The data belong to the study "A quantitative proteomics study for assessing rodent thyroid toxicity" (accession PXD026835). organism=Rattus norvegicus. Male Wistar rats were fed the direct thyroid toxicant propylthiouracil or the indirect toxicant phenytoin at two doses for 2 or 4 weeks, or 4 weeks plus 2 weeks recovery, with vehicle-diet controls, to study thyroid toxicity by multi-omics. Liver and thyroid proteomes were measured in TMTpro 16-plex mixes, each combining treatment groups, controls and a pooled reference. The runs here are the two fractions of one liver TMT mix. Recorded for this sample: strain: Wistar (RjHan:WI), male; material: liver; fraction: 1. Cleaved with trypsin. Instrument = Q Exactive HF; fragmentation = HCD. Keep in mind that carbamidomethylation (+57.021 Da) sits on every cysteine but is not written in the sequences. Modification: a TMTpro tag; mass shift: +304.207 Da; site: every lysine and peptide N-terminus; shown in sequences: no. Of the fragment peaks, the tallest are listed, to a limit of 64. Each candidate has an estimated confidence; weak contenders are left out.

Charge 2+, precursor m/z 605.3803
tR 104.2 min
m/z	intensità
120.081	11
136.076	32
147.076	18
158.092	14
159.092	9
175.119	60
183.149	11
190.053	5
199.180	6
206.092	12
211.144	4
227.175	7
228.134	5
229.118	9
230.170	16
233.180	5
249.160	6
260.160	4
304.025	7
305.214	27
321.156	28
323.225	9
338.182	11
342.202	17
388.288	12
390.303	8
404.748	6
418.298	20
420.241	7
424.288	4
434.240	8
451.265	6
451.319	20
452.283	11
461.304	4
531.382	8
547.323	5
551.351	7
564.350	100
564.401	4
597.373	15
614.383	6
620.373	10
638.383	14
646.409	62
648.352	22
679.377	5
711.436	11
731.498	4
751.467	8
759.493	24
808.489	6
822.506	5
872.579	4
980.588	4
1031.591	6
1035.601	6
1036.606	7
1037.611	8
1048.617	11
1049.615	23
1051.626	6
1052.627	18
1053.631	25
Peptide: LLDLLYR, 99%
Modifications: only the fixed ones
Mass error: +0.6 ppm
Intensity explained: 53%
Cleavages seen: 6 of 6
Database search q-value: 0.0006
Protein: Cytochrome P450 2B3 (Cyp2b3, P13107)
Residues whose order the peaks leave open: none
Labelled peaks: y4 (564.350), b3 (646.409), y1 (175.119), imm(Y) (136.076), y2-NH3 (321.156), tag ion (305.214), b4 (759.493), b1 (418.298), internal-LDL (342.202), y1-NH3 (158.092), y2 (338.182), internal-LD (229.118), y3-NH3 (434.240), a1 (390.303), b2 (531.382), internal-LL (227.175), y3 (451.265), internal-LL-CO (199.180), y5 (679.377), y4-NH3 (547.323), b5 (872.579), a4 (731.498)